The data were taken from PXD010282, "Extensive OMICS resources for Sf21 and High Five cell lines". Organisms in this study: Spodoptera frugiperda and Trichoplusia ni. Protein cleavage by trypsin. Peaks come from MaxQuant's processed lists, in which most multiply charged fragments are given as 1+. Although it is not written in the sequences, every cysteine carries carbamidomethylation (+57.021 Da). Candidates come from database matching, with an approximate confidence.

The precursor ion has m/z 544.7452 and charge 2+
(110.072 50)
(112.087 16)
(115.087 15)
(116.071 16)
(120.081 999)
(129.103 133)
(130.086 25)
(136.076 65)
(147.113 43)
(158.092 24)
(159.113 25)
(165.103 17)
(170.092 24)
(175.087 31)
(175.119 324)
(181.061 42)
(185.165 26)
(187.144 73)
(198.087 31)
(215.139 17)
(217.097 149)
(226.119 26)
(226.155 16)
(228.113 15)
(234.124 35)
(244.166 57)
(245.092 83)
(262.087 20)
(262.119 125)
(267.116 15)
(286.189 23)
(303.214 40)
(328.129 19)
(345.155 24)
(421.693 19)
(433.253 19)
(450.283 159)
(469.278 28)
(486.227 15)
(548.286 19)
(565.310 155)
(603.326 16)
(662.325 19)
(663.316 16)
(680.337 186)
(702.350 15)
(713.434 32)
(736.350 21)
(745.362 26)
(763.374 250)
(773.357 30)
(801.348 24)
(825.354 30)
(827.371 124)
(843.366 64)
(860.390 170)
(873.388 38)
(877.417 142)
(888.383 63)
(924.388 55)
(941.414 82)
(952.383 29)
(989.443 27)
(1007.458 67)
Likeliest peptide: FNM[+15.9949]DDFKR [99%]
Mods: oxidation on M3 | Chemical formula: C47H69N13O15S | Calculated mass: 1087.4757 Da | Mass error: +0.2 ppm | Share of listed intensity explained: 64% | Cleavage: one end was not made by the enzyme
Peak identities:
(110.072 50) (?)
(112.087 16) (Imm-R-NH3)
(115.087 15) (?)
(116.071 16) (?)
(120.081 999) (Imm-F)
(129.103 133) (?)
(130.086 25) (?)
(136.076 65) (?)
(147.113 43) (?)
(158.092 24) (y1-NH3)
(159.113 25) (?)
(165.103 17) (?)
(170.092 24) (?)
(175.087 31) (?)
(175.119 324) (y1)
(181.061 42) (?)
(185.165 26) (?)
(187.144 73) (?)
(198.087 31) (?)
(215.139 17) (?)
(217.097 149) (?)
(226.119 26) (?)
(226.155 16) (?)
(228.113 15) (?)
(234.124 35) (a2)
(244.166 57) (?)
(245.092 83) (b2-NH3)
(262.087 20) (internal NM[+15.9949])
(262.119 125) (b2)
(267.116 15) (?)
(286.189 23) (y2-NH3)
(303.214 40) (y2)
(328.129 19) (?)
(345.155 24) (b3-CH4SO)
(421.693 19) (?)
(433.253 19) (y3-NH3)
(450.283 159) (y3)
(469.278 28) (?)
(486.227 15) (?)
(548.286 19) (y4-NH3)
(565.310 155) (y4)
(603.326 16) (?)
(662.325 19) (y5-H2O)
(663.316 16) (y5-NH3)
(680.337 186) (y5)
(702.350 15) (?)
(713.434 32) (?)
(736.350 21) (?)
(745.362 26) (?)
(763.374 250) (y6-CH4SO)
(773.357 30) (?)
(801.348 24) (?)
(825.354 30) (?)
(827.371 124) (y6)
(843.366 64) (?)
(860.390 170) (?)
(873.388 38) (?)
(877.417 142) (y7-CH4SO)
(888.383 63) (?)
(924.388 55) (y7-NH3)
(941.414 82) (y7)
(952.383 29) (?)
(989.443 27) (?)
(1007.458 67) (?)